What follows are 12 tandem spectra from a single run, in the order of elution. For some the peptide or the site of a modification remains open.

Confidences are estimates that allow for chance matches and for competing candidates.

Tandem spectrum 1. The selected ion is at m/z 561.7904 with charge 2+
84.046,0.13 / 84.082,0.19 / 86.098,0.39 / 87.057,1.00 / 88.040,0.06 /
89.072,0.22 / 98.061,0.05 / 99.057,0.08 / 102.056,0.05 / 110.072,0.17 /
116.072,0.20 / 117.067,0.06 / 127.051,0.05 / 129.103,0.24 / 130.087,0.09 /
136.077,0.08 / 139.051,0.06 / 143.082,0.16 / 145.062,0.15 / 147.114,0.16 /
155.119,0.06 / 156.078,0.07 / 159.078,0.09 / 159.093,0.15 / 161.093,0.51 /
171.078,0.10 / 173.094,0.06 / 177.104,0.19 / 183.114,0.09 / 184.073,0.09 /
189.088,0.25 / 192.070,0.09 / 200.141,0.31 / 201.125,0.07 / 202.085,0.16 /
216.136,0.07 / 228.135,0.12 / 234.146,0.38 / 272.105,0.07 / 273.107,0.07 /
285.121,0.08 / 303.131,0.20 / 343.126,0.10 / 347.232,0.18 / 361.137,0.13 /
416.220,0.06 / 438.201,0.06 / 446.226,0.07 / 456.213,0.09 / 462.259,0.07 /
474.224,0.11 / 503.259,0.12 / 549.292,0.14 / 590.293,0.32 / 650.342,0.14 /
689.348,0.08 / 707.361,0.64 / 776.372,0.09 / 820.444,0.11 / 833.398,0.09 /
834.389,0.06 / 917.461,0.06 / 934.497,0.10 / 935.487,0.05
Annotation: y(1) (147.114), y(2) (234.146), y(3) (347.232), y(4) (462.259), y(5) (549.292), y(6) (650.342), y(7) (707.361), y(8) (820.444), y(9) (934.497), b(2) (189.088), b(3) (303.131), b(4) (416.220), y(1)-H2O (129.103), y(1)-NH3 (130.087), y(2)-H2O (216.136), y(7)-H2O (689.348), y(9)-NH3 (917.461), b(2)-H2O (171.078), b(3)-H2O (285.121), b(5)-NH3 (456.213), a(2) (161.093), internal GT (159.078), internal IS-H2O (183.114), internal SN-H2O (184.073), internal NL-CO (200.141), internal IS (201.125), internal SN (202.085), internal NL (228.135), internal GTSD (361.137), K-NH3 immonium (84.082), L/I immonium (86.098), N immonium (87.057), D immonium (88.040)
Top hit: TSNLGTSDISK
How sure: very high
Explained intensity: 66%
Backbone bonds with an ion: 9 of 10

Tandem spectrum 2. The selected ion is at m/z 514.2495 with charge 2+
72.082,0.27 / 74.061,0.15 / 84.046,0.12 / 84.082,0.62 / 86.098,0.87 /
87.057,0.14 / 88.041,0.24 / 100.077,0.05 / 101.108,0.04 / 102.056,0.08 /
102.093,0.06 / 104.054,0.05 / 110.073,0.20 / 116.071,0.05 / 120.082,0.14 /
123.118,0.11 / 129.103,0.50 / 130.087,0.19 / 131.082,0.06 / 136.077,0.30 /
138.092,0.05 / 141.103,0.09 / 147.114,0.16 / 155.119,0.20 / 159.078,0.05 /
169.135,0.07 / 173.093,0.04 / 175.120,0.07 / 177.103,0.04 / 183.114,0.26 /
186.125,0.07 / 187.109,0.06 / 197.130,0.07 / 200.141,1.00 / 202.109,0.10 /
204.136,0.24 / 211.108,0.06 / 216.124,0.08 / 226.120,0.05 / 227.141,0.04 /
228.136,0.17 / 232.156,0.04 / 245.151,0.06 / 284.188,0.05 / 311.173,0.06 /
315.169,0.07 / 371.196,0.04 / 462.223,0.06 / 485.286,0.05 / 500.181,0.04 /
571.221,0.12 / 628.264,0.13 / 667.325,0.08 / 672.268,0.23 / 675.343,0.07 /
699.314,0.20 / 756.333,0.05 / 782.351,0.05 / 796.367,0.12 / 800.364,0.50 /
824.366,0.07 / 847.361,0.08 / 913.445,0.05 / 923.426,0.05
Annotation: y(1) (147.114), y(2) (204.136), y(7) (699.314), y(8) (800.364), y(9) (913.445), b(2) (228.136), b(8) (824.366), y(1)-H2O (129.103), y(1)-NH3 (130.087), y(2)-H2O (186.125), y(2)-NH3 (187.109), y(8)-H2O (782.351), b(2)-NH3 (211.108), b(3)-H2O (311.173), a(1) (87.057), a(2) (200.141), a(8) (796.367), internal TA (173.093), internal TAAA (315.169), T immonium (74.061), K-NH3 immonium (84.082), L/I immonium (86.098), K immonium (101.108), M immonium (104.054)
Top hit: NLTAAAMEGK and a sodium ion in place of a proton (+21.982 Da), position not fixed by the fragments
How sure: high

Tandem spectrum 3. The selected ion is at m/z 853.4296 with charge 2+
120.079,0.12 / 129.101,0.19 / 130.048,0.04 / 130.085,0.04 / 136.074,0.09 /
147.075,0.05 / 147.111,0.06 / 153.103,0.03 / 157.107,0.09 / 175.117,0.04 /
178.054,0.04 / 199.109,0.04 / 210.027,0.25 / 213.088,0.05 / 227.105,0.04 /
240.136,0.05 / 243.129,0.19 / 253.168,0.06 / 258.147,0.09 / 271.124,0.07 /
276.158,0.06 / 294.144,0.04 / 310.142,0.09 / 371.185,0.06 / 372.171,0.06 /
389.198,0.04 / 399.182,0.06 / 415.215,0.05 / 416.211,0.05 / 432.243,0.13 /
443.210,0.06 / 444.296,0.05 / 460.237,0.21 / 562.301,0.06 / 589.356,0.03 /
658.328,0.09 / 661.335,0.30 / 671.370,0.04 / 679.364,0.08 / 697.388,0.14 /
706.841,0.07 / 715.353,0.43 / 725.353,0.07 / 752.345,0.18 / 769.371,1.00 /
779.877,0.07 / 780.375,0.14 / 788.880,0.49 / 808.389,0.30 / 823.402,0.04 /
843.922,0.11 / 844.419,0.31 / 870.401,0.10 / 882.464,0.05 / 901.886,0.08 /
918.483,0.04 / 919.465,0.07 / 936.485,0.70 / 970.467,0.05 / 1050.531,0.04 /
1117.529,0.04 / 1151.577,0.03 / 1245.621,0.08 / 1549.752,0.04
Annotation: y(2) (276.158), y(6) (823.402), y(7) (936.485), y(10) (1245.621), b(3) (389.198), b(4) (460.237), b(7) (769.371), b(8) (882.464), b(12)^2+ (715.353), b(13)^2+ (779.877), y(1)-NH3 (130.085), y(2)-H2O (258.147), y(7)-H2O (918.483), y(7)-NH3 (919.465), b(2)-NH3 (271.124), b(3)-H2O (371.185), b(3)-NH3 (372.171), b(4)-NH3 (443.210), b(7)-NH3 (752.345), b(12)-NH3^2+ (706.841), a(4) (432.243), parent-H2O^2+ (843.922), parent-NH3^2+ (844.419), internal PD (213.088), internal PPD (310.142), F immonium (120.079), b(13)^2+ isotope (780.375)
Top hit: RMTAPPDLREFDEK via the M+1 peak
How sure: high
Explained intensity: 55%
Backbone bonds with an ion: 6 of 13

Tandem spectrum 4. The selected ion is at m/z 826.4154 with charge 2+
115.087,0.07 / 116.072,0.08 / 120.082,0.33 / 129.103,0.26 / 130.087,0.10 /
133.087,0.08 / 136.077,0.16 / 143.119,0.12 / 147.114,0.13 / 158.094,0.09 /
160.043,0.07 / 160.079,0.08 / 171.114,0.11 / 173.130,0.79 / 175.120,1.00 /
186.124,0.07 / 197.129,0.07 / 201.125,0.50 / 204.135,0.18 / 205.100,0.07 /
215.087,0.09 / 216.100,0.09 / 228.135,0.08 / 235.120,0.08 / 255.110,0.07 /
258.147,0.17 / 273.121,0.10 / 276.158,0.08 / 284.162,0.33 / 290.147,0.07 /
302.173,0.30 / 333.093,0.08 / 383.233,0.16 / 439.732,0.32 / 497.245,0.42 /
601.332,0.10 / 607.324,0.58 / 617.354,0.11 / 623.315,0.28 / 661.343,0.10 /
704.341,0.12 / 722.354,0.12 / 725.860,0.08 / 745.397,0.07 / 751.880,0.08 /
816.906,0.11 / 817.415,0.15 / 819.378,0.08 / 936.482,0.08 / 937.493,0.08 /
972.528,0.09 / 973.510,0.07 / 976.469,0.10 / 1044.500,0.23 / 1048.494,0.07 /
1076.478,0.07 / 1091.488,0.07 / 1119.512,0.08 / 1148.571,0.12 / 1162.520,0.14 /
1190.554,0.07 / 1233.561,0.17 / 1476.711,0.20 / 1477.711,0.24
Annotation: y(1) (175.120), y(2) (290.147), y(5) (607.324), y(6) (722.354), y(7)^2+ (439.732), y(8)^2+ (497.245), y(13)^2+ (725.860), b(2) (201.125), b(3) (302.173), b(10) (1044.500), b(14) (1476.711), y(1)-NH3 (158.094), y(2)-NH3 (273.121), y(6)-H2O (704.341), y(9)-NH3 (1091.488), y(10)-NH3 (1162.520), y(11)-NH3 (1233.561), b(3)-H2O (284.162), b(4)-H2O (383.233), a(2) (173.130), parent-H2O^2+ (816.906), internal VA-CO (143.119), internal VA (171.114), internal GF (205.100), F immonium (120.082), b(14) isotope (1477.711)
Top hit: SLTVAADDRDGFLDR via the M+1 peak
How sure: very high
Explained intensity: 64%
Backbone bonds with an ion: 8 of 14

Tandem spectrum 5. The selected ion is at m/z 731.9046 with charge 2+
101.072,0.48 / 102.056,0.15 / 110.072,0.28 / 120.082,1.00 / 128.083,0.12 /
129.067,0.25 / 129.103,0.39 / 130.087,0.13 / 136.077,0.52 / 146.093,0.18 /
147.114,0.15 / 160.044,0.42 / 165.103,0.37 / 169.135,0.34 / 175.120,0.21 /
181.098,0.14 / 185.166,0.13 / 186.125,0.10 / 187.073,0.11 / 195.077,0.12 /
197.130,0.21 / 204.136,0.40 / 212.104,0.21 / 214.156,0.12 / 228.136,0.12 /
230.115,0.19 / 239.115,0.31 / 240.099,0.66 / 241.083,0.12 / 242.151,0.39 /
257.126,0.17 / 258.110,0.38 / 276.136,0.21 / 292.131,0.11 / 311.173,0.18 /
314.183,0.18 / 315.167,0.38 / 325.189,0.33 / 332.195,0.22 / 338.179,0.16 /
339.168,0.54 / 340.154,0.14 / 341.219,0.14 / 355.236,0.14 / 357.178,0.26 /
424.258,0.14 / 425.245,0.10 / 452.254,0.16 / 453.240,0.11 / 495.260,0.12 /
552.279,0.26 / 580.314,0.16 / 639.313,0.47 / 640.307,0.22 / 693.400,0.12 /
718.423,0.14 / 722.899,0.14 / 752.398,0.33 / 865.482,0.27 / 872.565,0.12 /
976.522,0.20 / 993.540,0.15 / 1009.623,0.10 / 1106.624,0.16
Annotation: y(1) (147.114), y(2) (204.136), y(3) (332.195), y(4) (495.260), y(5) (552.279), y(6) (639.313), y(7) (752.398), y(8) (865.482), y(9) (993.540), y(10) (1106.624), b(2) (258.110), b(3) (357.178), y(1)-H2O (129.103), y(1)-NH3 (130.087), y(2)-H2O (186.125), y(3)-H2O (314.183), y(3)-NH3 (315.167), y(9)-NH3 (976.522), b(2)-H2O (240.099), b(2)-NH3 (241.083), b(3)-H2O (339.168), b(3)-NH3 (340.154), b(4)-H2O (452.254), b(4)-NH3 (453.240), b(5)-H2O (580.314), b(6)-H2O (693.400), a(1) (101.072), a(2) (230.115), parent-H2O^2+ (722.899), internal IQ-CO (214.156), internal IQ (242.151), internal YQ (292.131), internal VIQ (341.219), internal IQL (355.236), Y immonium (136.077)
Top hit: QQ[Deamidated]VIQLLSGYQGK
How sure: moderate
Could also be: Q[Deamidated]QVIQLLSGYQGK - very low
Localization is not certain.

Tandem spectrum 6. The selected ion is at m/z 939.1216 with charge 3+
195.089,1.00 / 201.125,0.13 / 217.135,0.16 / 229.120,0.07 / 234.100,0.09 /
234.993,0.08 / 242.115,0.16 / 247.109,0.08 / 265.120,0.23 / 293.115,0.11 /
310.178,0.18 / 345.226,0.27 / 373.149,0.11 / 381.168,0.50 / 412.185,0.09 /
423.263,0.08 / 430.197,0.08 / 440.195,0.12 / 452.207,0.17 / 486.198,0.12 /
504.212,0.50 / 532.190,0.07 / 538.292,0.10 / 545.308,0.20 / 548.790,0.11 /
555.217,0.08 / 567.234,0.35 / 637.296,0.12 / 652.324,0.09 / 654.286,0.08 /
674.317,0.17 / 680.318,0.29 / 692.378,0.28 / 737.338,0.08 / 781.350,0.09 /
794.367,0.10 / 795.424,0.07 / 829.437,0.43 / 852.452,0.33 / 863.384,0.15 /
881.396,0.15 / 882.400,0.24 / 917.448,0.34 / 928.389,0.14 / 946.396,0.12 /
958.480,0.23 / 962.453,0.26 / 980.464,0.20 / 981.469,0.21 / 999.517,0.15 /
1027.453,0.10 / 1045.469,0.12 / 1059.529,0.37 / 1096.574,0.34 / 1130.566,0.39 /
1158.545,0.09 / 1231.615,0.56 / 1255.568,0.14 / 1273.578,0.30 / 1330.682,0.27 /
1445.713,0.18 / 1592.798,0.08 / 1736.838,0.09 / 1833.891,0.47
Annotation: y(3) (345.226), y(5) (545.308), y(6) (692.378), y(7) (829.437), y(8) (958.480), y(9) (1059.529), y(10) (1130.566), y(11) (1231.615), y(12) (1330.682), y(13) (1445.713), y(16) (1736.838), y(17) (1833.891), y(17)^2+ (917.448), b(2) (195.089), b(3) (381.168), b(4) (452.207), b(5) (567.234), b(6) (680.318), b(7) (737.338), b(8) (794.367), b(9) (881.396), b(10) (980.464), b(9)-H2O (863.384), b(10)-H2O (962.453), a(6) (652.324), internal VT (201.125), internal DI (229.120), internal PGS (242.115), internal PGSFD (504.212), b(9) isotope (882.400), b(10) isotope (981.469)
Top hit: GHWADIGGSVPGSFDVTATEHFAEGLR via the M+2 peak
How sure: very high
Explained intensity: 67%
Backbone bonds with an ion: 20 of 26

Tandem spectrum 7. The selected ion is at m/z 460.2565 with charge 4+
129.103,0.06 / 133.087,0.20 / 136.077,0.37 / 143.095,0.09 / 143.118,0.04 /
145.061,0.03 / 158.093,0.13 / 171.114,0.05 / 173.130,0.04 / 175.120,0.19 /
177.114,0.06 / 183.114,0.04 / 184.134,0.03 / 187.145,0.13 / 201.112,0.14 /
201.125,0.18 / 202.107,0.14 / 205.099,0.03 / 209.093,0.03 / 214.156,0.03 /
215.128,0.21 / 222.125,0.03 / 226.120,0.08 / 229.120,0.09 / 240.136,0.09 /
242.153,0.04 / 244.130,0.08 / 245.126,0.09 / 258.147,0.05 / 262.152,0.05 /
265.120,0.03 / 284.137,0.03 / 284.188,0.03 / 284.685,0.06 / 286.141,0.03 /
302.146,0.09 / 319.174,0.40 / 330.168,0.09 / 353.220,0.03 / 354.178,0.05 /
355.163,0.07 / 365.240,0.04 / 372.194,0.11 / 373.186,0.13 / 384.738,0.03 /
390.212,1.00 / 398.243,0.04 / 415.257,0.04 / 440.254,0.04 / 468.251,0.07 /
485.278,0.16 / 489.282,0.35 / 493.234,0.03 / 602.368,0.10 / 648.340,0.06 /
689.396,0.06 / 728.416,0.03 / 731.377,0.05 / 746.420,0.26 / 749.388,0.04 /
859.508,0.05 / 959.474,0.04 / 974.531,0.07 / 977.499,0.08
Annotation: y(1) (175.120), y(2) (262.152), y(3) (319.174), y(4) (390.212), y(5) (489.282), y(6) (602.368), y(7) (689.396), y(8) (746.420), y(9) (859.508), y(10) (974.531), b(2) (244.130), b(3) (372.194), b(4) (485.278), b(5) (648.340), b(6) (749.388), b(8) (977.499), y(1)-NH3 (158.093), y(2)-NH3 (245.126), y(3)-NH3 (302.146), y(4)-NH3 (373.186), y(8)-H2O (728.416), b(2)-H2O (226.120), b(3)-H2O (354.178), b(3)-NH3 (355.163), b(4)-NH3 (468.251), b(6)-H2O (731.377), internal LG-CO (143.118), internal GS (145.061), internal LG (171.114), internal SL-CO (173.130), internal SL-H2O (183.114), internal SL (201.125), internal QL-CO (214.156), internal LD (229.120), internal LGS-H2O (240.136), internal QL (242.153), internal LGS (258.147), internal YT (265.120), internal DLG (286.141), internal TLD (330.168), internal YTLD (493.234), Y immonium (136.077)
Top hit: DKQLYTLDLGSLVAGSR via the M+2 peak
How sure: very high
Explained intensity: 77%
Backbone bonds with an ion: 15 of 16

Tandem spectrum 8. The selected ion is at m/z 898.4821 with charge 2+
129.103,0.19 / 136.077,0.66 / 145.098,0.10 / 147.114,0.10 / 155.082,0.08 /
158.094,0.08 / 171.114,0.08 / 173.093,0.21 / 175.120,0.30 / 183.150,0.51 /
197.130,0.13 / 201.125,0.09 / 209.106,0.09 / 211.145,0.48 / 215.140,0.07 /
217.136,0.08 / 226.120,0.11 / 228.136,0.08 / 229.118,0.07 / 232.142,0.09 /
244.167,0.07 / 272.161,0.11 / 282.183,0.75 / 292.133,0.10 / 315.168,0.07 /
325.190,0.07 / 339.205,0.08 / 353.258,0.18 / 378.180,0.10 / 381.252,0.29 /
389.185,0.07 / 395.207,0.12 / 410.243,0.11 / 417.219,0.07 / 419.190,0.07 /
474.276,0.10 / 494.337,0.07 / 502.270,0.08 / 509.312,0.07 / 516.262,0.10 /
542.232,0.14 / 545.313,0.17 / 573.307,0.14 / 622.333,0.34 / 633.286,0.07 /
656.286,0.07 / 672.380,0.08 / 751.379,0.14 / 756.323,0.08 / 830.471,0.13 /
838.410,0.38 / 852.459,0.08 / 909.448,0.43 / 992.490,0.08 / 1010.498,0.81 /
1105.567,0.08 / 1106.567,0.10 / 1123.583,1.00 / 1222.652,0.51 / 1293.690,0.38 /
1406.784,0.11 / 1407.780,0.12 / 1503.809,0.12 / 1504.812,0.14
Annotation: y(1) (175.120), y(2) (232.142), y(3) (395.207), y(6) (622.333), y(7) (751.379), y(8) (838.410), y(9) (909.448), y(10) (1010.498), y(11) (1123.583), y(12) (1222.652), y(13) (1293.690), y(14) (1406.784), b(3) (292.133), b(4) (389.185), b(5) (502.270), b(6) (573.307), b(7) (672.380), y(1)-NH3 (158.094), y(3)-NH3 (378.180), y(10)-H2O (992.490), y(11)-H2O (1105.567), a(5) (474.276), a(6) (545.313), internal TA-CO (145.098), internal TA-H2O (155.082), internal AV (171.114), internal TA (173.093), internal PL-CO (183.150), internal LT-H2O (197.130), internal PL (211.145), internal LT (215.140), internal GGI (228.136), internal PLA (282.183), internal PLAV (381.252), internal PLAVL (494.337), Y immonium (136.077), y(11)-H2O isotope (1106.567), y(14) isotope (1407.780)
Top hit: AGYPLAVLTASEGGIYGR via the M+1 peak
How sure: very high
Explained intensity: 79%
Backbone bonds with an ion: 13 of 17

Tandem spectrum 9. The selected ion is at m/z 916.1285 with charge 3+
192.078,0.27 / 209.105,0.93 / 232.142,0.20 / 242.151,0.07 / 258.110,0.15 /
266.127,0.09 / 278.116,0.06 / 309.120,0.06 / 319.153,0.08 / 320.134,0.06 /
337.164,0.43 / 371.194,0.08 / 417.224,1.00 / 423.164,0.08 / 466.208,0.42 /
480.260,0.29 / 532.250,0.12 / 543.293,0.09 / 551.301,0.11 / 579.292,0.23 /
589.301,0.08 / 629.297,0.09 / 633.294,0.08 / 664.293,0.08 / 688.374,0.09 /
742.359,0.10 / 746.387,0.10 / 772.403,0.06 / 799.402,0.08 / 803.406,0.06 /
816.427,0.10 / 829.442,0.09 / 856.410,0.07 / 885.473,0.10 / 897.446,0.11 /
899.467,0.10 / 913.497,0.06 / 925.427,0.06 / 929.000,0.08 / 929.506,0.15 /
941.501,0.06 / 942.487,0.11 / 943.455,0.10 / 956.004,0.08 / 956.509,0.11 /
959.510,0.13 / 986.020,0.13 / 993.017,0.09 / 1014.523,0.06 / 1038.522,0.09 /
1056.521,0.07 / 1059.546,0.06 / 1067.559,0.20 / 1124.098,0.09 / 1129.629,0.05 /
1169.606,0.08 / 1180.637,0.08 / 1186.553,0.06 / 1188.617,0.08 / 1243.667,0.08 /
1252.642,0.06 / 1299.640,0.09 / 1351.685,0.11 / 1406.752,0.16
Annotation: y(2) (232.142), y(5) (589.301), y(6) (688.374), y(7) (816.427), y(8) (929.506), y(10) (1129.629), y(11) (1243.667), y(12) (1406.752), y(17)^2+ (993.017), y(7)-NH3 (799.402), y(20)-NH3^2+ (1169.606)
Top hit: FDEIEKAHQEIYNSLLQVLEDGR
How sure: high
Explained intensity: 13%
Backbone bonds with an ion: 9 of 22

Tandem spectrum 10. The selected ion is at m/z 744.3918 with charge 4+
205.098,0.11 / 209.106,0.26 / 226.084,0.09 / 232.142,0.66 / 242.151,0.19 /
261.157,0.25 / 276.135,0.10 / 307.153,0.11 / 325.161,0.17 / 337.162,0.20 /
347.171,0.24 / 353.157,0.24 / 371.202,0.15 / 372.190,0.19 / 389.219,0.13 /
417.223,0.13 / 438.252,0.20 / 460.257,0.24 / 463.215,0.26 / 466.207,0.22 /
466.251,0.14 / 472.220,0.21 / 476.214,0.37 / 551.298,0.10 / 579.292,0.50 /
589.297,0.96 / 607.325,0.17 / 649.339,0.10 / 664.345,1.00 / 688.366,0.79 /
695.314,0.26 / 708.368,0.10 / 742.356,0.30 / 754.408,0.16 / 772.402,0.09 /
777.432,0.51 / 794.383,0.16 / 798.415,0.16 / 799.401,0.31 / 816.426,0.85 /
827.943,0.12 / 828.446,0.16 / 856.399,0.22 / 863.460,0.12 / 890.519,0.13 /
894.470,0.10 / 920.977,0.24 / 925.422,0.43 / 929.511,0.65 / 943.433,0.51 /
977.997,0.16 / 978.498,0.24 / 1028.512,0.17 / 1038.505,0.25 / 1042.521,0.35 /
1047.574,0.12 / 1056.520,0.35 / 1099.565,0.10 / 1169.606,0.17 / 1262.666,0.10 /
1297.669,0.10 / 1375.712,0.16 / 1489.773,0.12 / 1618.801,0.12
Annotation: y(2) (261.157), y(3) (389.219), y(4) (460.257), y(5) (607.325), y(6) (664.345), y(7) (777.432), y(8) (890.519), b(4) (353.157), b(7) (695.314), b(8) (794.383), b(12) (1297.669), b(12)^2+ (649.339), b(14)^2+ (754.408), b(15)^2+ (827.943), b(16)^2+ (863.460), b(17)^2+ (920.977), b(18)^2+ (977.997), b(19)^2+ (1042.521), y(3)-NH3 (372.190), a(4) (325.161), internal GFA (276.135), internal FAQ (347.171), b(15)^2+ isotope (828.446), b(18)^2+ isotope (978.498)
Top hit: GGTHLNDVSFIRPIFADNELIGFAQNK via the M+1 peak
How sure: very high
Explained intensity: 33%
Backbone bonds with an ion: 16 of 26

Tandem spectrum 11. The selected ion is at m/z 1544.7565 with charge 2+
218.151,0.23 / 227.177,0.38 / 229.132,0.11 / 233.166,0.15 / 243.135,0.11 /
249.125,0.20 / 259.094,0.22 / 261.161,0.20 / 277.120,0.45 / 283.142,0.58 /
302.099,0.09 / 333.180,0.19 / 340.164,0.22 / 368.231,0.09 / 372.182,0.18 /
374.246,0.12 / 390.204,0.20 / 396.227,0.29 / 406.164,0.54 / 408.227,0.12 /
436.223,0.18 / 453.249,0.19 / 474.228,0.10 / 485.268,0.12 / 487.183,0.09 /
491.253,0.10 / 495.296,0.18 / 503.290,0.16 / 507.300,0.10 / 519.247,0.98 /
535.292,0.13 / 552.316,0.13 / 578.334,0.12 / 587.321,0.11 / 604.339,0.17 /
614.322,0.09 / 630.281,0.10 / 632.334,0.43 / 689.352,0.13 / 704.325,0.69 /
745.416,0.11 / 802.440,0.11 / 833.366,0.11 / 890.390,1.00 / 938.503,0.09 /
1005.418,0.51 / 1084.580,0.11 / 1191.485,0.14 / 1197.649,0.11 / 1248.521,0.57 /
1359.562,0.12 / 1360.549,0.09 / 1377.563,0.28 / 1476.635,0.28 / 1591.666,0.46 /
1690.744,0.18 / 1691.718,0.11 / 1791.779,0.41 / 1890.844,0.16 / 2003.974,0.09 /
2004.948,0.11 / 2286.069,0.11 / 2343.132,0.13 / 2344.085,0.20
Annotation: y(2) (218.151), y(3) (333.180), y(5) (519.247), y(7) (704.325), y(8) (833.366), y(9) (890.390), y(10) (1005.418), y(12) (1248.521), y(13) (1377.563), y(14) (1476.635), y(15) (1591.666), y(16) (1690.744), y(17) (1791.779), y(18) (1890.844), y(22) (2286.069), b(2) (227.177), b(3) (374.246), b(4) (503.290), b(5) (632.334), b(6) (745.416), b(7) (802.440), b(10) (1084.580), b(11) (1197.649), y(6)-NH3 (630.281), y(13)-H2O (1359.562), y(13)-NH3 (1360.549), b(5)-H2O (614.322), b(9)-H2O (938.503), a(5) (604.339), internal LF-CO (233.166), internal EI (243.135), internal FE-CO (249.125), internal EE (259.094), internal LF (261.161), internal FE (277.120), internal PGQ (283.142), internal DGE (302.099), internal GPGQ (340.164), internal EEI (372.182), internal LFE (390.204), internal PGQL (396.227), internal FEE (406.164), internal PGQLV (495.296)
Top hit: ILFEEIGPGQLVTVDVEGWDGEGQGEDAK via the M+1 peak
How sure: very high
Explained intensity: 82%
Backbone bonds with an ion: 21 of 28

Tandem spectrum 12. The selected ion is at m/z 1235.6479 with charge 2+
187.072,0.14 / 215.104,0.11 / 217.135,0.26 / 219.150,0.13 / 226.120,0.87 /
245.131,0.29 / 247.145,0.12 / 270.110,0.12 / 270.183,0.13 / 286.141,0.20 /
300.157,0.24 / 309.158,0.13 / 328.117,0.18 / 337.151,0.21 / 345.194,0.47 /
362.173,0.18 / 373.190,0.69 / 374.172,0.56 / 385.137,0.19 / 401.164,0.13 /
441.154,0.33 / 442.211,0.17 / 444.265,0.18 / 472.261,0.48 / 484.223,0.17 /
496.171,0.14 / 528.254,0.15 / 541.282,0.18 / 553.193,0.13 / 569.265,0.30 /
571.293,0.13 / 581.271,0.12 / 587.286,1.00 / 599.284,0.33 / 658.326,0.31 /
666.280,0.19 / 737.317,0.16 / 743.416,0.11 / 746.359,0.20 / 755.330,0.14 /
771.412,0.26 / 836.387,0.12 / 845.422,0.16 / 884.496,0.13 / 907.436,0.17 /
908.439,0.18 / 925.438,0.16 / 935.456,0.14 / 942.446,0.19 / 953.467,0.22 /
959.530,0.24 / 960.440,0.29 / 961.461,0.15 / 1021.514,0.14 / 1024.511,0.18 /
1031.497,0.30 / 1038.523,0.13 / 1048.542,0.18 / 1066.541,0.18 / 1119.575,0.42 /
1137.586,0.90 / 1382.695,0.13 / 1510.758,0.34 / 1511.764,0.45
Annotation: y(10) (959.530), b(3) (270.183), b(10) (953.467), b(11) (1066.541), b(12) (1137.586), b(15) (1510.758), b(10)-H2O (935.456), b(11)-H2O (1048.542), b(12)-H2O (1119.575), b(15) isotope (1511.764)
Top hit: LVGLGEGPDDLAPFEPGAFVDALLG via the M+1 peak
How sure: low

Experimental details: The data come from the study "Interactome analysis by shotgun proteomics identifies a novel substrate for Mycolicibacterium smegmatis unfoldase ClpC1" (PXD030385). organism=Mycolicibacterium smegmatis MC2 155. Experimental condition: strain: MC2155; treatment: anti-FLAG co-immunoprecipitation. The protease used was trypsin. Source instrument: Q Exactive.